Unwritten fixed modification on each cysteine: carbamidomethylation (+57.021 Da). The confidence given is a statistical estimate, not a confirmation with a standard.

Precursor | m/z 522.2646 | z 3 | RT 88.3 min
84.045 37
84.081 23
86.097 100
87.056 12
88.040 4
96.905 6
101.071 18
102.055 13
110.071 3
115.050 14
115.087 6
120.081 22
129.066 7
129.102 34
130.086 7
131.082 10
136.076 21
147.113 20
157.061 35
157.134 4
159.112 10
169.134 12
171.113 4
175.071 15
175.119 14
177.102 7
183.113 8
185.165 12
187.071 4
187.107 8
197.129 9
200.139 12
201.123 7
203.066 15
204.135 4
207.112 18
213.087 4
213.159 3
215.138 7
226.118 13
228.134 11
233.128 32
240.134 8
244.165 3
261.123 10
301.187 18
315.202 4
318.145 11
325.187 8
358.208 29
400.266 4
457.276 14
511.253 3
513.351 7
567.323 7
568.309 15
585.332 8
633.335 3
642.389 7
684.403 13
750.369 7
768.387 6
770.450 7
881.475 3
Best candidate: SDPYGFQQEIRPK, confident
Modifications: none
Theoretical neutral mass: 1563.7682 Da
Precursor error: +2.4 ppm
Share of listed intensity explained: 45%
Cleavages seen: 8 of 12
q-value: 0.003
Observed mass: 1563.772 Da
Stretches of unproven order: S1-D2, Y4-Q7
Peak identities:
  147.113 y1
  244.165 y2
  400.266 y3
  513.351 y4
  642.389 y5
  770.450 y6
  633.335 y10(2+)
  203.066 b2
  129.102 y1-H2O
  130.086 y1-NH3
  881.475 y7-NH3
  175.071 a2
  318.145 PYG internal
  84.045 imm E-H2O
  84.081 imm K-NH3
  86.097 imm L/I
  88.040 imm D
  101.071 imm Q
  102.055 imm E
  120.081 imm F
  136.076 imm Y

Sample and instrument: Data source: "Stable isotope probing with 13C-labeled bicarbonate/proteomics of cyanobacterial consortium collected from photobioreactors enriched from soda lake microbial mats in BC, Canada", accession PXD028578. Digestion protease: trypsin. Instrument: Q Exactive; fragmentation: HCD.